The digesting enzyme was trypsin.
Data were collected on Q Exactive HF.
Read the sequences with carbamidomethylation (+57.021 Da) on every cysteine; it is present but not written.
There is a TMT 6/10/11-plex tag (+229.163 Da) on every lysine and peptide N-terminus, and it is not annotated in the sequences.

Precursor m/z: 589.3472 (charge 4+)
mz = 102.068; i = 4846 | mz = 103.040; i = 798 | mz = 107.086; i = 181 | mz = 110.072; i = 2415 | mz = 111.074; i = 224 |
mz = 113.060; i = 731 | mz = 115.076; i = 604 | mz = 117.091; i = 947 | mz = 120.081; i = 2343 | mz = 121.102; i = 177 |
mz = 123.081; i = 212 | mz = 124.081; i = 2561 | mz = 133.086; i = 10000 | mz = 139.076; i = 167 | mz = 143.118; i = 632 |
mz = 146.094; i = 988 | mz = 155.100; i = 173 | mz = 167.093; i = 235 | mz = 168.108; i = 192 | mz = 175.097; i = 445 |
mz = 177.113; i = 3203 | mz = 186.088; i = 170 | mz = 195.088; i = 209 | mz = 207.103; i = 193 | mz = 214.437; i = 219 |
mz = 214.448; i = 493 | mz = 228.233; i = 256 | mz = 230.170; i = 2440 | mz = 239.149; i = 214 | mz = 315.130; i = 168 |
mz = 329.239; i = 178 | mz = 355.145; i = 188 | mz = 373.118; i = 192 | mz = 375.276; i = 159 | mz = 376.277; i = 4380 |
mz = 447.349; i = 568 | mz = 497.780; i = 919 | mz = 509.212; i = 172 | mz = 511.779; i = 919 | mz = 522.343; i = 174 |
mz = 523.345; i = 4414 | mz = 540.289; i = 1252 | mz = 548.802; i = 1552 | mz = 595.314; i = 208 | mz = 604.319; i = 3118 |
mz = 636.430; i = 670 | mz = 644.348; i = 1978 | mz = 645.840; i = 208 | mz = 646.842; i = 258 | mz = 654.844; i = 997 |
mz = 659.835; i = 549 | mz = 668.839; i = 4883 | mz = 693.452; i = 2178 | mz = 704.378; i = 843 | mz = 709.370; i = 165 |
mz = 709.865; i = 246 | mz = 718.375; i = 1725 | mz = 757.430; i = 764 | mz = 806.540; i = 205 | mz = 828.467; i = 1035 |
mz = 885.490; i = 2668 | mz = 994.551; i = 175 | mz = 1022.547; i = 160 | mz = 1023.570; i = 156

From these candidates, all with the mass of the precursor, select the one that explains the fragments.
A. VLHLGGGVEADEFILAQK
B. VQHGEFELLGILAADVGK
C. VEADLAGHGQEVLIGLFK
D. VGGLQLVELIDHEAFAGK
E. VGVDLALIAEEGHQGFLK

Option C, VEADLAGHGQEVLIGLFK.

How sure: 0.99
Fragment annotation:
- imm. H, 110.072
- imm. H+i, 111.074
- imm. F, 120.081
- int. GH-CO, 167.093
- int. GQ, 186.088
- int. GH, 195.088
- intact tag, 230.170
- int. GQE, 315.130
- b1, 329.239
- y1, 376.277
- b8^2, 511.779
- y2, 523.345
- b9^2, 540.289
- b10-H2O^2, 595.314
- b10^2, 604.319
- y3, 636.430
- b4, 644.348
- b11-H2O^2, 659.835
- b11^2, 668.839
- y4, 693.452
- b12-H2O^2, 709.370
- b12-NH3^2, 709.865
- b12^2, 718.375
- b5, 757.430
- y5, 806.540
- b6, 828.467
- b7, 885.490
- a8, 994.551
- b8, 1022.547